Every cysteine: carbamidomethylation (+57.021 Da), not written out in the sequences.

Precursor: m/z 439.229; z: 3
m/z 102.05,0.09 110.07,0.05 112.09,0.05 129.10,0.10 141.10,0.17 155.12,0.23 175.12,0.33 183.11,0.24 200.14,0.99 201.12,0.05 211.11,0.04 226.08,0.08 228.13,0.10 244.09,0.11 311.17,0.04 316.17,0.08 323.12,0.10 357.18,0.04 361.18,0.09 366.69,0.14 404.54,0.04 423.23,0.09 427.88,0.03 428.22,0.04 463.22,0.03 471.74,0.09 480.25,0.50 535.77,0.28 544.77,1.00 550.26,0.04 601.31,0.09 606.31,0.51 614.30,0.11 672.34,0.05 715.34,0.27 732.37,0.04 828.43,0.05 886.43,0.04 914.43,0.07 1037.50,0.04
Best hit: NIENITNRGER
How sure: confident
Modified residues: none; Molecular formula: C52H90N20O20; Share of listed intensity explained: 71%; Cleavages seen: 8 of 10; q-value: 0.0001; Protein's organism: Aedes aegypti; Order taken from the database: N7-R8, G9-E10
What each peak is: 175.12 [y1+]; 361.18 [y3+]; 316.17 [y5++]; 732.37 [y6+]; 366.69 [y6++]; 423.23 [y7++]; 480.25 [y8++]; 544.77 [y9++]; 601.31 [y10++]; 228.13 [b2+]; 357.18 [b3+]; 614.30 [y5-NH3+]; 715.34 [y6-NH3+]; 828.43 [y7-NH3+]; 471.74 [y8-NH3++]; 535.77 [y9-H2O++]; 211.11 [b2-NH3+]; 200.14 [a2+]; 226.08 [internal EN-H2O]; 244.09 [internal EN]; 102.05 [imm E]; 112.09 [imm R-NH3]

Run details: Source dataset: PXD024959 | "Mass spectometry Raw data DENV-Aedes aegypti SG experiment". The study covers Aedes aegypti and Dengue virus. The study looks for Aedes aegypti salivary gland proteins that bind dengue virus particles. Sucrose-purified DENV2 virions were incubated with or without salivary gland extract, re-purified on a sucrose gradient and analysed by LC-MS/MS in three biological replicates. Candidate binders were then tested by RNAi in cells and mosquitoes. Digestion enzyme: trypsin.